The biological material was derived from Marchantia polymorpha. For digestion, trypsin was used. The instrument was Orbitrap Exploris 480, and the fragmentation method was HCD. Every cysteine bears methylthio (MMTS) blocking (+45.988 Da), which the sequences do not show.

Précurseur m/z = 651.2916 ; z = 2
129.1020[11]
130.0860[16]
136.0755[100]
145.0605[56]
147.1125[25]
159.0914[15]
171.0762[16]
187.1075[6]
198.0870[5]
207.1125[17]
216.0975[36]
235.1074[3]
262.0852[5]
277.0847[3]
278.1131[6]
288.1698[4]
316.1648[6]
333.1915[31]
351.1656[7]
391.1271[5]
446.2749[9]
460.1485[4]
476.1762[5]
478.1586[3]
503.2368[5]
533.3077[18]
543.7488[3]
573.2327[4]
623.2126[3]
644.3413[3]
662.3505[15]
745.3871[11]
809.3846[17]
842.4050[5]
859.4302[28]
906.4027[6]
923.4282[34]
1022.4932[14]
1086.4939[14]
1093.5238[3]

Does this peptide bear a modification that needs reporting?
Yes, report oxidation on M6.

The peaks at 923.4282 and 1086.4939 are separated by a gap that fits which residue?
The gap amounts to 163.0657; the matching residue is tyrosine (Y) at residue mass 163.0633.

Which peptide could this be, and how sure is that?
SGAYNM[Oxidation]ESLWK (99%)

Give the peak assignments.
147.1125 is y1 | 333.1915 is y2 | 446.2749 is y3 | 533.3077 is y4 | 662.3505 is y5 | 809.3846 is y6 | 923.4282 is y7 | 1086.4939 is y8 | 543.7488 is y8 2+ | 145.0605 is b2 | 216.0975 is b3 | 129.1020 is y1-H2O | 130.0860 is y1-NH3 | 316.1648 is y2-NH3 | 644.3413 is y5-H2O | 745.3871 is y6-CH4SO | 859.4302 is y7-CH4SO | 906.4027 is y7-NH3 | 1022.4932 is y8-CH4SO | 1093.5238 is y9-CH4SO | 198.0870 is b3-H2O | 476.1762 is b5-NH3 | 623.2126 is b6-NH3 | 207.1125 is internal AY-CO | 235.1074 is internal AY | 262.0852 is internal NM[Oxidation] | 277.0847 is internal M[Oxidation]E | 278.1131 is internal YN | 391.1271 is internal NM[Oxidation]E | 478.1586 is internal NM[Oxidation]ES | 136.0755 is Imm-Y | 159.0914 is Imm-W

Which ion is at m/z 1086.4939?
At m/z 1086.4939: y8, corresponding to the last 8 residues (YNMESLWK), charge 1+.

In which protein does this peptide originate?
non-specific serine/threonine protein kinase (AXG93_2190s1300, A0A176WGF7), residues 894 to 904 (shared; other genes: 4).